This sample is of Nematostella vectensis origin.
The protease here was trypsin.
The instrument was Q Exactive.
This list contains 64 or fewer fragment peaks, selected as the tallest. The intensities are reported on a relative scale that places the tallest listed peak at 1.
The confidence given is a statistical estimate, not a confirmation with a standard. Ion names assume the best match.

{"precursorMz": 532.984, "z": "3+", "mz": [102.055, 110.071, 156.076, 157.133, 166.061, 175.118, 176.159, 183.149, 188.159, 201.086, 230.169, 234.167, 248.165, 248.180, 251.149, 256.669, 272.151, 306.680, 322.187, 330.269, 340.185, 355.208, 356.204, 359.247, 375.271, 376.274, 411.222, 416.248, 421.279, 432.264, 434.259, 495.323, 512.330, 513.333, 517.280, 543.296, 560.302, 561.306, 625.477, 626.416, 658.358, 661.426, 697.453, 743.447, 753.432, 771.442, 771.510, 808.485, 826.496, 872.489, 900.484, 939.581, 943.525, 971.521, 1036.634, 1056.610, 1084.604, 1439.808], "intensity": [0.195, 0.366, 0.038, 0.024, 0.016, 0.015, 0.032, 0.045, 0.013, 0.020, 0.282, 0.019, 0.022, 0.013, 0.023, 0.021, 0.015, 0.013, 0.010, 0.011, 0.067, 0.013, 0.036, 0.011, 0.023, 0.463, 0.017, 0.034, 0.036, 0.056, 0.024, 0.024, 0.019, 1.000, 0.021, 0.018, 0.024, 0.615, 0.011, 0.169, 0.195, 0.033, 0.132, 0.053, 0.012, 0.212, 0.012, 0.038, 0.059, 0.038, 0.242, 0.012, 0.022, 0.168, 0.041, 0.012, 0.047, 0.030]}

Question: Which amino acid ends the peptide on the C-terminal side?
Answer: Lysine, symbol K.

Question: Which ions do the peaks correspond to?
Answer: 513.333 (y2); 561.306 (b3); 376.274 (y1); 110.071 (Imm-H); 230.169 (tag ion); 900.484 (b6); 771.442 (b5); 658.358 (b4); 102.055 (Imm-E); 626.416 (y3); 971.521 (b7); 697.453 (y4); 340.185 (int. EPL); 826.496 (y5); 432.264 (b2); 743.447 (a5); 1084.604 (b8); 1036.634 (y7); 872.489 (a6); 808.485 (y5-H2O); 495.323 (y2-H2O); 251.149 (int. LH); 943.525 (a7); 201.086 (int. EA); 543.296 (b3-H2O); 411.222 (int. PLEA); 1056.610 (a8); 753.432 (b5-H2O); 939.581 (y6); 359.247 (y1-NH3); 322.187 (int. ALH)

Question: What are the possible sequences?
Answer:
- [+229.1629]-TTEPLEALHK[+229.1629] - 99%

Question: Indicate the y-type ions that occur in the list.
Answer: y1, y2, y3, y4, y5, y6 and y7.

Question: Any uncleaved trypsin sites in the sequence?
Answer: None.